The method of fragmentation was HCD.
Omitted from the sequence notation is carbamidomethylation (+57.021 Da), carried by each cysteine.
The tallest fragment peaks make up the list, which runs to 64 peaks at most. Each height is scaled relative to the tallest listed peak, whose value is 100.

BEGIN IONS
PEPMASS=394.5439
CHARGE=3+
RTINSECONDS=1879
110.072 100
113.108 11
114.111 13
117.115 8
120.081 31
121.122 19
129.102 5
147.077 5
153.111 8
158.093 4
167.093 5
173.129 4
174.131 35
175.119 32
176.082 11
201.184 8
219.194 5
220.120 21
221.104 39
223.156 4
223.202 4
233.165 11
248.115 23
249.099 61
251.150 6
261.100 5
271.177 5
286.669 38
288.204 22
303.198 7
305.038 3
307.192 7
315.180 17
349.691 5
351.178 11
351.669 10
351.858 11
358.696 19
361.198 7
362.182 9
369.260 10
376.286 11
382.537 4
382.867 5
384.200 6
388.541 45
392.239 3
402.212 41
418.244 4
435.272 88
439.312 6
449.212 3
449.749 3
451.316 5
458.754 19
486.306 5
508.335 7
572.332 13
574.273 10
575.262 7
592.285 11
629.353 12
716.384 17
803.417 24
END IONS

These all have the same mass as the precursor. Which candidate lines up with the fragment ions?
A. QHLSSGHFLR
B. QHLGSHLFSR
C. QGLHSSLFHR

Option: A; peptide: QHLSSGHFLR.

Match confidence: 99%
Assigned peaks: 175.12 y1; 288.20 y2; 435.27 y3; 572.33 y4; 286.67 y4(2+); 629.35 y5; 315.18 y5(2+); 716.38 y6; 358.70 y6(2+); 803.42 y7; 402.21 y7(2+); 458.75 y8(2+); 351.86 y9(3+); 158.09 y1-NH3; 271.18 y2-NH3; 418.24 y3-NH3; 349.69 y6-H2O(2+); 449.75 y8-H2O(2+); 248.12 b2-H2O; 249.10 b2-NH3; 361.20 b3-H2O; 362.18 b3-NH3; 449.21 b4-NH3; 592.29 b6-H2O; 388.54 parent-H2O(3+); 223.16 internal-HL-CO; 251.15 internal-HL; 110.07 immonium H; 120.08 immonium F